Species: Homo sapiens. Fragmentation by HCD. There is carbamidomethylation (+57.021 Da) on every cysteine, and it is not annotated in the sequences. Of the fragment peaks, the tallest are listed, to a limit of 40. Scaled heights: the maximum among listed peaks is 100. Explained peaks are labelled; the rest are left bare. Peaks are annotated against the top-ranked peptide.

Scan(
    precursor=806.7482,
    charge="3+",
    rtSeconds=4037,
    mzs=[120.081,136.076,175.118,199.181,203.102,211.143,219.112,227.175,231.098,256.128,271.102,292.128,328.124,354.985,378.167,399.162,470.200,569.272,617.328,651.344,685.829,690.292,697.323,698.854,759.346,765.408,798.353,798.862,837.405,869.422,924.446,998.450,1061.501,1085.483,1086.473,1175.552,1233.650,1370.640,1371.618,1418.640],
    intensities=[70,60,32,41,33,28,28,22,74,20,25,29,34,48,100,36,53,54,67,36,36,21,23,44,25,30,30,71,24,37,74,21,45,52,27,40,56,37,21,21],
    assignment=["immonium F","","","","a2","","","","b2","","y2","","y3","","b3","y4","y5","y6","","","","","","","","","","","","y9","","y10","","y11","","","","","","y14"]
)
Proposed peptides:
#1 TEFLPLLSVSFVSENSVVAAGHD	0.99
Modifications: none; Calculated mass: 2417.2115 Da; Precursor mass error: +4.7 ppm; Explained intensity: 38%; Source protein: Actin-related protein 2/3 complex subunit 1A (ARPC1A, Q92747); Residues: 244-266; Observed mass: 2417.223 Da; Stretches of unproven order: T1-E2, L4-V9, S10-V12, N15-V17, H22-D23